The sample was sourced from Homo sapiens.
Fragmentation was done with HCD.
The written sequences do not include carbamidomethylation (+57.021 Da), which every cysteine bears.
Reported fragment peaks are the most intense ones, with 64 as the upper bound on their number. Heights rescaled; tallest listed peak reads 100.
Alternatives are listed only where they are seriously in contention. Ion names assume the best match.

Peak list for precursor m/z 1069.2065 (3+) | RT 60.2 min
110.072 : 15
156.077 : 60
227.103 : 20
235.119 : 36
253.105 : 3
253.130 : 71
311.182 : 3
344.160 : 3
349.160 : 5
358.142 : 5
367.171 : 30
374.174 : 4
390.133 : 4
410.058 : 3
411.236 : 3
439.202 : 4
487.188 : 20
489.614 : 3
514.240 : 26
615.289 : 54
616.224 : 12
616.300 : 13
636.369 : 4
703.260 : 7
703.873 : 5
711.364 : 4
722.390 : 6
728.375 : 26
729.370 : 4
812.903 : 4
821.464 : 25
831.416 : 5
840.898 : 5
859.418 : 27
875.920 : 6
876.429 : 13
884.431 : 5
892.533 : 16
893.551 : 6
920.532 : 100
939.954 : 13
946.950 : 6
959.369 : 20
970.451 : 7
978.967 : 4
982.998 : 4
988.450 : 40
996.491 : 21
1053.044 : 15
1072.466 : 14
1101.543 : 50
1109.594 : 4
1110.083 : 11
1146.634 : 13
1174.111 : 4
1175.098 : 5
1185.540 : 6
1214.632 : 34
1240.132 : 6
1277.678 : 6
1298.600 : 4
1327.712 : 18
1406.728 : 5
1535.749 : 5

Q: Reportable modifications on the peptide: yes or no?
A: No.

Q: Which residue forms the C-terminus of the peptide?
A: Histidine (H)

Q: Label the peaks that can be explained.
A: {"immonium H": 110.072, "y1+": 156.077, "internal PE": 227.103, "y2-H2O+": 235.119, "y2+": 253.130, "b3+": 311.182, "internal SGAQ": 344.160, "y3-H2O+": 349.160, "internal PEM": 358.142, "y3+": 367.171, "internal LEM": 374.174, "internal EME": 390.133, "b8++": 411.236, "internal PEME": 487.188, "y4+": 514.240, "y5+": 615.289, "internal PEMEES": 703.260, "b7+": 722.390, "y6+": 728.375, "b8+": 821.464, "b16-H2O++": 831.416, "y7+": 859.418, "b17++": 875.920, "a9+": 892.533, "b9+": 920.532, "b18++": 939.954, "y8-H2O+": 970.451, "y8+": 988.450, "b19++": 996.491, "b20++": 1053.044, "y9+": 1101.543, "b21++": 1109.594, "b11+": 1146.634, "b22++": 1174.111, "y10+": 1214.632, "b12+": 1277.678, "y11+": 1327.712, "b13+": 1406.728, "b14+": 1535.749}

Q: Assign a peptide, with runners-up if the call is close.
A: GPRPVQSVVPEMEESGAQLLLEMLTFNPH (99%)

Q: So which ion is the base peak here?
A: m/z 920.532, ion b9+, the first 9 residues (GPRPVQSVV), charge 1+.